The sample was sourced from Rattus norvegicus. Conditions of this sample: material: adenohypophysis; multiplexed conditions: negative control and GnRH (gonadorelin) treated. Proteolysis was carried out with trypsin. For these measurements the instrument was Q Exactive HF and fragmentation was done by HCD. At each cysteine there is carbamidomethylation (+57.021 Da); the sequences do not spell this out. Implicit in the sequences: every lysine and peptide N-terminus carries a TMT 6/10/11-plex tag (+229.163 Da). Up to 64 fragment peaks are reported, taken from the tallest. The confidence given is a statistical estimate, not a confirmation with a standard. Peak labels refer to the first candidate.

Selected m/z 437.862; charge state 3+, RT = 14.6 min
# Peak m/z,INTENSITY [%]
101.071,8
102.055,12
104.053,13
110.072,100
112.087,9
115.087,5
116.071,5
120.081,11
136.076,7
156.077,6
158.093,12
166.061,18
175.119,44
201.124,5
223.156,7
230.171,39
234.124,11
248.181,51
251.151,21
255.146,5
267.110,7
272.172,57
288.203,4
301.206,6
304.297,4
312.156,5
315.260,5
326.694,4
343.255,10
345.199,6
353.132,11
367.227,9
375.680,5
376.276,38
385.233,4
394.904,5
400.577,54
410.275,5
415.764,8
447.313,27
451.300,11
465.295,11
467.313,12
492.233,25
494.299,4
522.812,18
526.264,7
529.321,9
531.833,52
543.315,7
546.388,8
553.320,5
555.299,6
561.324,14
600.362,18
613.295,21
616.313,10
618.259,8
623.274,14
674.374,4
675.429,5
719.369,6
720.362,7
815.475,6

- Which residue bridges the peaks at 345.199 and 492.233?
  With a residue mass of 147.035, methionine (M) with oxidation matches the gap of 147.034.

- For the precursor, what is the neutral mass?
  Using (m/z − 1.00728) × 3, the mass is 1310.564 Da.

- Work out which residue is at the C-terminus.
  Arginine (R)

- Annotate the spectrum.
  immonium M: 104.053
immonium R-NH3: 112.087
y1-NH3: 158.093
y1: 175.119
cleaved tag: 230.171
y2-NH3: 255.146
y2: 272.172
b1: 345.199
b2: 492.233
b3: 623.274

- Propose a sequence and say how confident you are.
  N(deam)M(ox)MAACDPR, 0.98

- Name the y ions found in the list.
  y1 and y2.